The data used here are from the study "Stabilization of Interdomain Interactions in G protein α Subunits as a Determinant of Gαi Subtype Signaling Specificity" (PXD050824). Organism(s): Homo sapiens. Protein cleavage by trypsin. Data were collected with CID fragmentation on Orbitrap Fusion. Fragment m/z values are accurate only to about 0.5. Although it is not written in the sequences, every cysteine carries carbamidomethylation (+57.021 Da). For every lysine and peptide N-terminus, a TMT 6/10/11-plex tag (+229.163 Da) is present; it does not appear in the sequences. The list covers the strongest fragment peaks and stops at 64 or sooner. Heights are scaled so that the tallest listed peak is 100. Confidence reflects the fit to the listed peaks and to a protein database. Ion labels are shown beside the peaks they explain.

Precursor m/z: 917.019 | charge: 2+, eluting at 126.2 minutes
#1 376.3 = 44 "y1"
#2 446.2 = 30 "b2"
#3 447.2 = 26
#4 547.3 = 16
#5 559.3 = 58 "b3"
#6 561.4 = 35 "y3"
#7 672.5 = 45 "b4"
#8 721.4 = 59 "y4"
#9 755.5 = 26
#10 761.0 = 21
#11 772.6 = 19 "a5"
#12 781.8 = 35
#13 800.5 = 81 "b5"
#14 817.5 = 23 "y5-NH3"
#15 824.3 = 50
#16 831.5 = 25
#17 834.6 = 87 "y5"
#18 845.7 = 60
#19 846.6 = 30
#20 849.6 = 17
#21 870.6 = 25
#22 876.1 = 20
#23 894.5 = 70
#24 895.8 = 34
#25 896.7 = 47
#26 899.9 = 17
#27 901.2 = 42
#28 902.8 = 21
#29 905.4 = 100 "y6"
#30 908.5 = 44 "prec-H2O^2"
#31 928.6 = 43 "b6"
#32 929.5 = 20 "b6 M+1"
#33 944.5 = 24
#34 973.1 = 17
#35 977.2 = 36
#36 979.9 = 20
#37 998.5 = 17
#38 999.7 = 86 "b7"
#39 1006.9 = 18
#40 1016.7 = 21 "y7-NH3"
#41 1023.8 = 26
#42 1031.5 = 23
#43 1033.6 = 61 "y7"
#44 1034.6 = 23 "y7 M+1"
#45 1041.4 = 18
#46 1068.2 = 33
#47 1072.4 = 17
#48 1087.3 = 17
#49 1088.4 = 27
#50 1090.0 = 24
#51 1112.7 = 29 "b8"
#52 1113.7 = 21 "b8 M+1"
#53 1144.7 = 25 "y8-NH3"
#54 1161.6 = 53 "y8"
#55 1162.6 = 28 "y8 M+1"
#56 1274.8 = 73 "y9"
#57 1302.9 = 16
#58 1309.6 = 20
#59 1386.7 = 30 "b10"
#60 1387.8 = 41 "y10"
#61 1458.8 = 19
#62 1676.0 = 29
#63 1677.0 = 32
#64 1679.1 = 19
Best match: SELLQQALCNAK
ID confidence: 99%
Modified residues: only the fixed ones
Chemical formula: C73[13C]8H139N19[15N]2O24S
Calculated monoisotopic mass: 1832.0232 Da
Explained intensity: 53%
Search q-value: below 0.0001
Protein match: Dystonin (DST, Q03001)
Position in protein: 5602-5613
Protein's organism: Homo sapiens
Observed mass: 1832.023 Da